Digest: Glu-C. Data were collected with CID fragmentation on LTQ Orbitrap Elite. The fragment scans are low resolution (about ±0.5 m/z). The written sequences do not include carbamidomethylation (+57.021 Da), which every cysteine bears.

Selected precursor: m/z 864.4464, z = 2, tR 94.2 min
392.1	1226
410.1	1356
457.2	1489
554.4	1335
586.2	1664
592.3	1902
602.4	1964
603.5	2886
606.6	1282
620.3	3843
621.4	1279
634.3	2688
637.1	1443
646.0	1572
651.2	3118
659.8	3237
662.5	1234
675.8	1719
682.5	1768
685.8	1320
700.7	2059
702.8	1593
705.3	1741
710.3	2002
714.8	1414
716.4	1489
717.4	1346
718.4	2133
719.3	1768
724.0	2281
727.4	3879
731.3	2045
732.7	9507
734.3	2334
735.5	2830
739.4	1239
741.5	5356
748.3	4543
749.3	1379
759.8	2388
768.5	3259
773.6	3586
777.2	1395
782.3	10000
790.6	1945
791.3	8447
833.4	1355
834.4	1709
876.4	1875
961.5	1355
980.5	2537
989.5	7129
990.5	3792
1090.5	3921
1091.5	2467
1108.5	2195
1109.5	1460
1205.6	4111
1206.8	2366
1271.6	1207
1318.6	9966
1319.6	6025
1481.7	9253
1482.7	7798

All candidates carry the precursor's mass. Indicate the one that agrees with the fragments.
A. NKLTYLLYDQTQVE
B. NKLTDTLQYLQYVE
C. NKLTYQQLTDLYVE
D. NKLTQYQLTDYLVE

C

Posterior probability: 99%
What each peak is: [(392.1, "y3-H2O+"), (410.1, "y3+"), (457.2, "b4+"), (592.3, "a5+"), (620.3, "b5+"), (621.4, "b5+ isotope"), (659.8, "b11++"), (731.3, "b6-NH3+"), (739.4, "y6+"), (741.5, "b12++"), (748.3, "b6+"), (749.3, "b6+ isotope"), (834.4, "y7-H2O+"), (876.4, "b7+"), (961.5, "a8+"), (980.5, "y8+"), (989.5, "b8+"), (990.5, "b8+ isotope"), (1090.5, "b9+"), (1108.5, "y9+"), (1109.5, "y9+ isotope"), (1205.6, "b10+"), (1271.6, "y10+"), (1318.6, "b11+"), (1319.6, "b11+ isotope"), (1481.7, "b12+"), (1482.7, "b12+ isotope")]